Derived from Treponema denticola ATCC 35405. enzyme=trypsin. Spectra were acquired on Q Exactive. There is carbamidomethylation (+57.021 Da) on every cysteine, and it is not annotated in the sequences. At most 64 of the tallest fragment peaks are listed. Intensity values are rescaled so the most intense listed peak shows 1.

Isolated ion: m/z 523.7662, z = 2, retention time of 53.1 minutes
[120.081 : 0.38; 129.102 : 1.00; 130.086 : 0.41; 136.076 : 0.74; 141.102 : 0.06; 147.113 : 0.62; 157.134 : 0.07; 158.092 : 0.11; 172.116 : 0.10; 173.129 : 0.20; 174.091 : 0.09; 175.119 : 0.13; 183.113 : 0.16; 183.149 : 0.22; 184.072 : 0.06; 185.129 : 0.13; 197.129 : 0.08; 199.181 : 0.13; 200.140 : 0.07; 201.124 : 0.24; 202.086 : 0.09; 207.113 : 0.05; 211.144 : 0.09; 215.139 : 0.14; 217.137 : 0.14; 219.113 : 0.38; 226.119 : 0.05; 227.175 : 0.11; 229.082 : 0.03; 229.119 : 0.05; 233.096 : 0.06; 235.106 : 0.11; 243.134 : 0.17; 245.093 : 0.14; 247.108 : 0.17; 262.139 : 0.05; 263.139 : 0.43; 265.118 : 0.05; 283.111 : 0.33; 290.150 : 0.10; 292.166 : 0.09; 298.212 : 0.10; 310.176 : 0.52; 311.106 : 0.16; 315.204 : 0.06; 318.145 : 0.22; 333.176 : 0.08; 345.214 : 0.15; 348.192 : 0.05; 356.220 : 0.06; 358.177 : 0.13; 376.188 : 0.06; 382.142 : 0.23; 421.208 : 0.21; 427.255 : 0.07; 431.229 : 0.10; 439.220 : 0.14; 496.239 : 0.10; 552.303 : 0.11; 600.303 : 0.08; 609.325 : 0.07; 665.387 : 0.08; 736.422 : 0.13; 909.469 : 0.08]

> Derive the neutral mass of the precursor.
Applying (m/z − 1.00728) × 2 yields 1045.518 Da.

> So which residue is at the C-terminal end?
Residue: lysine (K).

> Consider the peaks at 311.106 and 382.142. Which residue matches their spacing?
A gap of 71.036 fits alanine (A), residue mass 71.037.

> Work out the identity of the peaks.
- 147.113: y1
- 310.176: y2
- 439.220: y3
- 552.303: y4
- 665.387: y5
- 736.422: y6
- 311.106: b2
- 382.142: b3
- 129.102: y1-H2O
- 130.086: y1-NH3
- 292.166: y2-H2O
- 421.208: y3-H2O
- 247.108: b2-CH4SO
- 318.145: b3-CH4SO
- 431.229: b4-CH4SO
- 283.111: a2
- 298.212: int. ALI
- 348.192: int. YAL
- 356.220: int. LIE
- 427.255: int. ALIE
- 136.076: immonium Y

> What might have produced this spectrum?
M[+15.9949]YALIEYK
Estimated confidence: secure, 99%

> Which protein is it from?
Large ribosomal subunit protein bL21 (rplU, Q73LW1), residues 1 to 8.

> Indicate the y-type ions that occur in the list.
y1, y2, y3, y4, y5 and y6.

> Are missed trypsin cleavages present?
No, none.